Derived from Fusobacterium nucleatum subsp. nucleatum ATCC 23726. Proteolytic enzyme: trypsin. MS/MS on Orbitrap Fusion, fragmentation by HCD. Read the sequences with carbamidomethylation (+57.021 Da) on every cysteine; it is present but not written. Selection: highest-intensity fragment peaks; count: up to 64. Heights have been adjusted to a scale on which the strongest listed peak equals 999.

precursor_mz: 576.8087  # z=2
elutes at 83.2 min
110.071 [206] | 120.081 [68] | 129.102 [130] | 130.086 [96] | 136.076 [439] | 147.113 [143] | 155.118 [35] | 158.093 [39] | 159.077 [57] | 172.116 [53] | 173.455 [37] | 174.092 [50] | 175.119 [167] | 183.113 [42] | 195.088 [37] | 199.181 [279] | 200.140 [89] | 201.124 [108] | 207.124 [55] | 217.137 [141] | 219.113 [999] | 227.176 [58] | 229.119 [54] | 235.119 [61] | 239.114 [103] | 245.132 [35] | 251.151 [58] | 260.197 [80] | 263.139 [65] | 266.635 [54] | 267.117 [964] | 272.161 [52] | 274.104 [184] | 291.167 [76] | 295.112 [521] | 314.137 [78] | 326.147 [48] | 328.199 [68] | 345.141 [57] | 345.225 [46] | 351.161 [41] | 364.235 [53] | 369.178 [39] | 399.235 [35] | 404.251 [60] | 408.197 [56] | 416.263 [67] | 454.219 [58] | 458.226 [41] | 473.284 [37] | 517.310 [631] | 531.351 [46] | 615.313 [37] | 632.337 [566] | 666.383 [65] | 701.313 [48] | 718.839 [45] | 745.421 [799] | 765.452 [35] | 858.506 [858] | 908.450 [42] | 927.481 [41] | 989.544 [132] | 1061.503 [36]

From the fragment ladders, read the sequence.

The neutral mass of the precursor (m/z 576.8087, 2+) is 1151.603 Da.

Take water plus a proton (19.018) as the start and read the y series from the C-terminus:
y1 175.119: +156.101 = R
y3 345.225: +170.106 = a gap that may be A + V, or G + L/I (this step gives no order)
y4 416.263: +71.038 = A
y5 517.310: +101.047 = T
y6 632.337: +115.027 = D
y7 745.421: +113.084 = L/I
y8 858.506: +113.085 = L/I
y9 989.544: +131.038 = M
What is left from the last y ion to MH+: 163.07 = Y

Here is the b series, read from the N-terminus and starting from a proton (1.007):
b2 295.112: +294.105 = a gap that may be F + M(+15.99), or M + Y (this step gives no order)
b3 408.197: +113.085 = L/I

Together the steps give YMLLDTA<170.106>R, with each open stretch written as its mass. Any L could be I.

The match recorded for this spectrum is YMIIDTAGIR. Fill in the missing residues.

- GI: calculated 170.106, observed 170.106
The whole peptide comes to 1151.601 Da, against 1151.603 measured.

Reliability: 0.99
Annotated peaks: immonium Y at 136.076 | y1-NH3 at 158.093 | y1 at 175.119 | int(II-CO) at 199.181 | int(ID-CO) at 201.124 | int(MI-CO) at 217.137 | int(II) at 227.176 | int(ID) at 229.119 | int(MI) at 245.132 | a2 at 267.117 | b2 at 295.112 | y3-NH3 at 328.199 | int(DTAG) at 345.141 | y3 at 345.225 | y4-NH3 at 399.235 | b3 at 408.197 | y4 at 416.263 | y5 at 517.310 | y6-NH3 at 615.313 | y6 at 632.337 | y7 at 745.421 | y8 at 858.506 | y9 at 989.544